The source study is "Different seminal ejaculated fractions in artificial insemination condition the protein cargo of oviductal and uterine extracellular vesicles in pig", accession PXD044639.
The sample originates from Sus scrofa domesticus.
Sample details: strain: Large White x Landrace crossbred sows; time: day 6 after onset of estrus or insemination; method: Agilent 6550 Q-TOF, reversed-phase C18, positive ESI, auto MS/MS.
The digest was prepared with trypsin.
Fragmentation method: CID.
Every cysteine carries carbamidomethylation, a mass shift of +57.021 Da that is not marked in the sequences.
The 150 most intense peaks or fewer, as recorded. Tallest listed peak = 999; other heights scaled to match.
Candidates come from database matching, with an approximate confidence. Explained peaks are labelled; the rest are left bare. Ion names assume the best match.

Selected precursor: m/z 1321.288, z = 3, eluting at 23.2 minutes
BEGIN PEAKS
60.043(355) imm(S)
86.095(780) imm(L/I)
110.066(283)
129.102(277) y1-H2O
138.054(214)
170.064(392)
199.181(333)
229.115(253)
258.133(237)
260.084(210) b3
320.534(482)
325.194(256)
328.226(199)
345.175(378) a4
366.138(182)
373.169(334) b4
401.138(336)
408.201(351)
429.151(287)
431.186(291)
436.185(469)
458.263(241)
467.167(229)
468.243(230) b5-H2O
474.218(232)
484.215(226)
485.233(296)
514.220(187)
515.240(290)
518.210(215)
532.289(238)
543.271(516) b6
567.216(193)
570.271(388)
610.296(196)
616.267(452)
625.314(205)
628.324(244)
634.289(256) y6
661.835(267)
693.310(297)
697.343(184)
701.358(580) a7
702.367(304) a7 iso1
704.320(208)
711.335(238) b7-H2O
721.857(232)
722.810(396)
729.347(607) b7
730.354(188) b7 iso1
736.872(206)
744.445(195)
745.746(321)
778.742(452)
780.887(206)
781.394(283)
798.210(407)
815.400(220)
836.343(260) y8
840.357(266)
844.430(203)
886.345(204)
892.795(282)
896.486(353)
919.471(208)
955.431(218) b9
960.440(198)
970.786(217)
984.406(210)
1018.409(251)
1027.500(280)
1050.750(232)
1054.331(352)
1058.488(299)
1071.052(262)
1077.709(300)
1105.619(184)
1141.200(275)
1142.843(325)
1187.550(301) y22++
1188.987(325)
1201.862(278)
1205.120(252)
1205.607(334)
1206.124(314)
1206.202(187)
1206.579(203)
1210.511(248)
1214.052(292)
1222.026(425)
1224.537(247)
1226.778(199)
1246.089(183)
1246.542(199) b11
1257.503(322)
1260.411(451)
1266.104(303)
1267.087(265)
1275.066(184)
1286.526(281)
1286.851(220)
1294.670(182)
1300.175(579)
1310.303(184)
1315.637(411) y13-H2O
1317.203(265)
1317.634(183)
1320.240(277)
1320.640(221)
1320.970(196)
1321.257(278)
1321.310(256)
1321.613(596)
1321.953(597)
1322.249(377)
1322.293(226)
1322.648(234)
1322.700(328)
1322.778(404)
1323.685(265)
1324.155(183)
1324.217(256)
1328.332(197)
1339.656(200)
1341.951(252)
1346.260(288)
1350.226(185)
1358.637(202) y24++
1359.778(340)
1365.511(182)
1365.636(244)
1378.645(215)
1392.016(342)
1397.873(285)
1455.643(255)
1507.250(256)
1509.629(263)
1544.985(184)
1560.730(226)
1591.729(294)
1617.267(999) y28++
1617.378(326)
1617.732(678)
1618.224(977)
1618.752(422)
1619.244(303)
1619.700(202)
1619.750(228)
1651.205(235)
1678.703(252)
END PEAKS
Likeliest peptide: SGDILGWPEYQWRPPMPDNYPEGIDLVSDEAEASK (confidence 60%)
Precursor neutral mass: 3960.842 Da